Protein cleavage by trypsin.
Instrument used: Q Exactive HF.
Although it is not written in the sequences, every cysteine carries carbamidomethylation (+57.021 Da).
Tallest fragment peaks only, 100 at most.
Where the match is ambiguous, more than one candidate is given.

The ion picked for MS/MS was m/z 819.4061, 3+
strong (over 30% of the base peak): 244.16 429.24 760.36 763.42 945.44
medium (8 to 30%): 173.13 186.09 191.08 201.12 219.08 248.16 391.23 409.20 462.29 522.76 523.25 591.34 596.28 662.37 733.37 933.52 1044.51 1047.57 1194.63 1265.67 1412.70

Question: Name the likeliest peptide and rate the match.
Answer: RGETASSAGQVM[Oxidation]AFNGLTAETLTK
Posterior probability: 99%

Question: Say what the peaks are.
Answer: 186.09 -> GQ internal, 191.08 -> M[Oxidation]A-CO internal, 219.08 -> M[Oxidation]A internal, 248.16 -> y2, 409.20 -> b9^2+, 462.29 -> y4, 522.76 -> b11^2+, 523.25 -> b11^2+ isotope, 591.34 -> y5, 596.28 -> b12^2+, 662.37 -> y6, 760.36 -> b8, 763.42 -> y7, 933.52 -> y9, 945.44 -> b10, 1044.51 -> b11, 1047.57 -> y10, 1194.63 -> y11, 1265.67 -> y12, 1412.70 -> y13

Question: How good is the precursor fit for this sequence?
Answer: -2.0 ppm, based on a calculated m/z of 819.4077.